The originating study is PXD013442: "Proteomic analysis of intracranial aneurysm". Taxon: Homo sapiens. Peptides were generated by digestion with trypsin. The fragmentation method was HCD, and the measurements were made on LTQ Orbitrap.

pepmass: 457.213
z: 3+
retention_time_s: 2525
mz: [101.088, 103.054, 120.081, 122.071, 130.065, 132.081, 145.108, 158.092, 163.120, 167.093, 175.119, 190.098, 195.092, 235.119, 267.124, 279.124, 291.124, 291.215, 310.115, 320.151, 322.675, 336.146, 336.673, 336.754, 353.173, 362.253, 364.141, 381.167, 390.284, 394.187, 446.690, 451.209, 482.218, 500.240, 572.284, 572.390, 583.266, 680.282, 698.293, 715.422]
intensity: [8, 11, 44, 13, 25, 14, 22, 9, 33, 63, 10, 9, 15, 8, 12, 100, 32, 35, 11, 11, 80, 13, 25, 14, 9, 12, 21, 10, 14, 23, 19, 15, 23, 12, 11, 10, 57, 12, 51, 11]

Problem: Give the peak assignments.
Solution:
175.119  y1+ +R
482.218  y3+ +C(+57.02)F
583.266  y4+ +T
698.293  y5+ +D
446.690  y6++ +H(+57.02)
336.673  b3++ +(+144.10)-FWH(+57.02)
394.187  b4++ +D
158.092  y1-NH3+
680.282  y5-H2O+
451.209  prec-H2O+++
120.081  imm F
145.108  cleaved tag

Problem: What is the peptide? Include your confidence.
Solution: (+144.10)-FWH(+57.02)DTC(+57.02)FR
Conf.: 0.90
Other candidates: none found

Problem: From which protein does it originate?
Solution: Four and a half LIM domains protein 1 (FHL1, Q13642), residues 60 to 67.

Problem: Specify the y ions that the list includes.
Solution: y1, y3, y4, y5 and y6.

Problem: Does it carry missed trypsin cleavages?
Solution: Missed sites: 0.

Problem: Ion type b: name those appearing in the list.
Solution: b3 and b4.